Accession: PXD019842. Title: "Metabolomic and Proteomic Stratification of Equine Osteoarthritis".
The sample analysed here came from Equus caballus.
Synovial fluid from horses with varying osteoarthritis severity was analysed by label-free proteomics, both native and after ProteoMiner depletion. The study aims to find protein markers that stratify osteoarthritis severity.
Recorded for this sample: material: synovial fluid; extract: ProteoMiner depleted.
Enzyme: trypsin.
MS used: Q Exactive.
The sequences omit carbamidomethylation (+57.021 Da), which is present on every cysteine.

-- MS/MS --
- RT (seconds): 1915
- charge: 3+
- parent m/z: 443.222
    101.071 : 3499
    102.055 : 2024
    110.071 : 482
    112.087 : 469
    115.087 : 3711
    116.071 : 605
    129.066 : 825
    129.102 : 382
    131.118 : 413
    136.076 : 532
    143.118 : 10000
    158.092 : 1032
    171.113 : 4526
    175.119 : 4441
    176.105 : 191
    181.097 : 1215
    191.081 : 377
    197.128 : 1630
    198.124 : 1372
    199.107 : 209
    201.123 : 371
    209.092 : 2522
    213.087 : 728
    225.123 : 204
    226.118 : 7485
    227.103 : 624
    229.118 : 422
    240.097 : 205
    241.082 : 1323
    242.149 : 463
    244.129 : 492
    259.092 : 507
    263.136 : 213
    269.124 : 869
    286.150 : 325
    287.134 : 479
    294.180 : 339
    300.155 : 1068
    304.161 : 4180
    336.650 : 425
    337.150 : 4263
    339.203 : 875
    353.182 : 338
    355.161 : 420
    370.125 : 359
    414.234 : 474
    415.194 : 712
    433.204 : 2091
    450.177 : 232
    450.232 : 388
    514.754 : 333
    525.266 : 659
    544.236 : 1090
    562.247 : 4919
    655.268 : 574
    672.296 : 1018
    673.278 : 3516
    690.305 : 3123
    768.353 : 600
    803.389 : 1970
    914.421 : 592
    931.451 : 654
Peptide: AVEPQLQEEER
Posterior probability: 0.99
Also possible: none
Mods: none
Formula: C55H90N16O22
Calculated mass: 1326.6416 Da
Intensity explained: 82%
Bond coverage: 9 of 10
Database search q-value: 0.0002
Protein match: Phospholipid transfer protein (PLTP, F7CR03)
Location: 303-313
Protein's organism: Equus caballus
Neutral mass: 1326.644 Da
Residues whose order the peaks leave open: A1-V2
Matched peaks: a2 (143.118), internal PQ (226.118), y4 (562.247), b2 (171.113), y1 (175.119), internal EPQ-18 (337.150), y2 (304.161), y5-17 (673.278), imm(Q) (101.071), y5 (690.305), internal EP-18 (209.092), y3 (433.204), imm(E) (102.055), y6 (803.389), internal PQ-28 (198.124), internal EE-18 (241.082), y4-18 (544.236), b3 (300.155), y1-17 (158.092), y5-18 (672.296), internal PQL (339.203), y3-18 (415.194), b5 (525.266), y7 (931.451), internal EP (227.103), y7-17 (914.421), internal EE (259.092), y2-17 (287.134), imm(R-17) (112.087), internal QL (242.149), y5-18(2+) (336.650), internal VE (229.118), internal EPQ (355.161), internal VE-28 (201.123), y8(2+) (514.754), y2-18 (286.150), internal EP-28 (199.107)